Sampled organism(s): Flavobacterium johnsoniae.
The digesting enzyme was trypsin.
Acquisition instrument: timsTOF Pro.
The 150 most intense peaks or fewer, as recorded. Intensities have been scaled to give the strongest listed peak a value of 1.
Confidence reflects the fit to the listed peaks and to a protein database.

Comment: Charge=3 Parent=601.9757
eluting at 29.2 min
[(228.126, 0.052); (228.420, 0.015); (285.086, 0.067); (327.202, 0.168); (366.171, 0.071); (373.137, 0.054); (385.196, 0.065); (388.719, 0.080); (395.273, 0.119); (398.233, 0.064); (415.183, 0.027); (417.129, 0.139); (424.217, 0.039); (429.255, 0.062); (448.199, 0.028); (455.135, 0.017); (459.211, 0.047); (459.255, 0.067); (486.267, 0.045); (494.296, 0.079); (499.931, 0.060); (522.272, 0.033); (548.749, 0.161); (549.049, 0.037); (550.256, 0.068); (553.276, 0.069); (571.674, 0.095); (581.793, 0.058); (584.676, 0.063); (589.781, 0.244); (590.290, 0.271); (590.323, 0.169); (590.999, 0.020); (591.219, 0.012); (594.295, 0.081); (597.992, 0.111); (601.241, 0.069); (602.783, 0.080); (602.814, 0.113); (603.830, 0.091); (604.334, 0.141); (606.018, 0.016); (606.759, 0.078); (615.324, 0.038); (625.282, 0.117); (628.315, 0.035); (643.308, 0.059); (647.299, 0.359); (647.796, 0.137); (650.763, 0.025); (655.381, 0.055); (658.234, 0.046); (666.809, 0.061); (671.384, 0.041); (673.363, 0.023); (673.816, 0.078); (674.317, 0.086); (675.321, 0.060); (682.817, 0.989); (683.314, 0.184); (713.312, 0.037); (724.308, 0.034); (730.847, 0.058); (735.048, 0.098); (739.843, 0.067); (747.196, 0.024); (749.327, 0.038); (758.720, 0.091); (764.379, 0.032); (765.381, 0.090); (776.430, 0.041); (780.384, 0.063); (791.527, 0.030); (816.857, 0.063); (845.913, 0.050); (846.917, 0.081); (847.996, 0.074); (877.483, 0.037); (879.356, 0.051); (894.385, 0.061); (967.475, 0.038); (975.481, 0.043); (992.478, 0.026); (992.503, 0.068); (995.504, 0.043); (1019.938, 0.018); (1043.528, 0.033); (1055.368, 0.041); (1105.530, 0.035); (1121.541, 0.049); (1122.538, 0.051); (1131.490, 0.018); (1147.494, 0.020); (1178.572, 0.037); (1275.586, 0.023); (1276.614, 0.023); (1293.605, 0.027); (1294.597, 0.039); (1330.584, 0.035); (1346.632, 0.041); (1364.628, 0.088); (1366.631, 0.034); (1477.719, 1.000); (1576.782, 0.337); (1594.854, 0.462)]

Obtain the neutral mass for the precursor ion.
Neutral mass: 1802.905 Da; formula: (m/z − 1.00728) × 3.

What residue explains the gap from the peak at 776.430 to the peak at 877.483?
gap=101.053; residue=threonine (T); residue mass=101.048

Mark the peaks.
327.202 -> b3; 373.137 -> AN(deam)GE internal; 388.719 -> y7^2; 459.255 -> y4-NH3; 494.296 -> b5-NH3; 589.781 -> y11^2; 590.323 -> y5; 647.299 -> y12^2; 647.796 -> y12^2 iso1; 671.384 -> y6-H2O; 673.816 -> y13-H2O^2; 674.317 -> y13-NH3^2; 682.817 -> y13^2; 683.314 -> y13^2 iso1; 730.847 -> y14-NH3^2; 776.430 -> y7; 780.384 -> y15-NH3^2; 845.913 -> y16^2; 877.483 -> y8; 975.481 -> y9-NH3; 992.503 -> y9; 1121.541 -> y10; 1122.538 -> y10 iso1; 1178.572 -> y11; 1275.586 -> y12-H2O; 1293.605 -> y12; 1346.632 -> y13-H2O; 1364.628 -> y13; 1477.719 -> y14; 1576.782 -> y15

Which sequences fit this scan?
LNVIAN(deam)GEDTSVNKNSK
Probability: 99%

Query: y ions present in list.
y5, y7, y8, y9, y10, y11, y12, y13, y14, y15 and y16.